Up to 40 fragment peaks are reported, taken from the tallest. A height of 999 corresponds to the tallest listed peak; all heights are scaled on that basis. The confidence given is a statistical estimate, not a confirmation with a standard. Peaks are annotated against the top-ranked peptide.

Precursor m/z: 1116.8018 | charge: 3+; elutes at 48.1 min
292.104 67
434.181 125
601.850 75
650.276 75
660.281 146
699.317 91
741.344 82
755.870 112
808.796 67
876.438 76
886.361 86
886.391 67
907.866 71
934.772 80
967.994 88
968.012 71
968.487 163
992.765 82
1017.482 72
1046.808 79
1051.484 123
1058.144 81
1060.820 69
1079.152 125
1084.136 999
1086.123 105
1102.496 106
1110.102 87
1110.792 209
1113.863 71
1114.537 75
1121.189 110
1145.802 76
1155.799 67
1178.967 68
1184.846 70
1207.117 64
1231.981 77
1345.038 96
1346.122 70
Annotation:
ion	m/z
y4	434.181
y6	660.281
y8	886.391
b13(2+)	699.317
b14(2+)	755.870
b16(2+)	876.438
b21(2+)	1231.981
b23(2+)	1345.038
precursor-H3PO4(3+)	1084.136
precursor-H2O(3+)	1110.792
Putative peptide: LLHQHDGSGSLHDIQLS(+79.97)LPS(+79.97)S(+79.97)PEPEDGDK, 0.50
Measured neutral mass: 3347.384 Da

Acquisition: Material from Homo sapiens was analysed. Proteolysis was carried out with trypsin. Source instrument: autoflex.